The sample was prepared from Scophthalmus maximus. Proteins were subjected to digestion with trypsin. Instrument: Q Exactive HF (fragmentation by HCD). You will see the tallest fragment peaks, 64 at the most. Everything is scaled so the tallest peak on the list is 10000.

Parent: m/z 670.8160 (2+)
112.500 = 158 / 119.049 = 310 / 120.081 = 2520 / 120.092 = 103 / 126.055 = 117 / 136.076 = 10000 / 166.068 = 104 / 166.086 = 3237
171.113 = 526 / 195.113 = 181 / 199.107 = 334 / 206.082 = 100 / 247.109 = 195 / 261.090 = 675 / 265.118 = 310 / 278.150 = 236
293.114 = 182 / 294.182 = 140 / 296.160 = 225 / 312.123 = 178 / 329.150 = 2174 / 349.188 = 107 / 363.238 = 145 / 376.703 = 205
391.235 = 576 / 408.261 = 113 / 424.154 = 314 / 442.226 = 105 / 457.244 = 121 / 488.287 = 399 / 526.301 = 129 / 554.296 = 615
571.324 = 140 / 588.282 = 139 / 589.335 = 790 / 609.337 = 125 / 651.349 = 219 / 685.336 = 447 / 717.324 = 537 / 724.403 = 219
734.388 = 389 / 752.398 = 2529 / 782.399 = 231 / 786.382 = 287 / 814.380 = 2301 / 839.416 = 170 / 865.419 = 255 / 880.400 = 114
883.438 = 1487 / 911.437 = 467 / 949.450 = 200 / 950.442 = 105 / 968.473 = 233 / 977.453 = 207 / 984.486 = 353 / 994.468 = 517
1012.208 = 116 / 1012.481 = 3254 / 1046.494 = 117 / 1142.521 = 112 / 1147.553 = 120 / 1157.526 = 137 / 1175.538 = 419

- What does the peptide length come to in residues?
  The peptide has 11 residues.

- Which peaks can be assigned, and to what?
  120.081: imm(F), 136.076: imm(Y), 166.086: y1, 171.113: a2, 195.113: int(PP), 199.107: b2, 261.090: int(ME), 265.118: int(EY-CO), 278.150: b3-H2O, 293.114: int(EY), 294.182: int(PPV), 296.160: b3, 329.150: y2, 391.235: int(PPPV), 424.154: int(YME), 457.244: int(PPVY), 488.287: int(PPPPV), 554.296: int(PPPVY), 571.324: b6-H2O, 588.282: int(PPVYM), 589.335: b6, 651.349: int(PPPPVY), 685.336: int(PPPVYM), 717.324: int(PPVYME), 724.403: a7, 734.388: b7-H2O, 752.398: b7, 865.419: b8-H2O, 883.438: b8, 984.486: a9, 994.468: b9-H2O, 1012.481: b9, 1142.521: y9, 1147.553: a10, 1157.526: b10-H2O, 1175.538: b10

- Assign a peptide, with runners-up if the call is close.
  TPPPPVYMEYF
Conf.: near certain
Lower-ranked matches: none

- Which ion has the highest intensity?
  What appears at m/z 136.076 is imm(Y), namely the immonium ion of tyrosine.

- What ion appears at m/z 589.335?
  m/z 589.335: b6, the first 6 residues (TPPPPV), charge 1+.

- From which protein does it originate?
  Putative lysosome membrane protein 2 (SMAX5B_013777, A0A2U9CGW8), residues 107 to 117; the same sequence is also encoded elsewhere (other genes: 2).

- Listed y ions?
  y1, y2 and y9.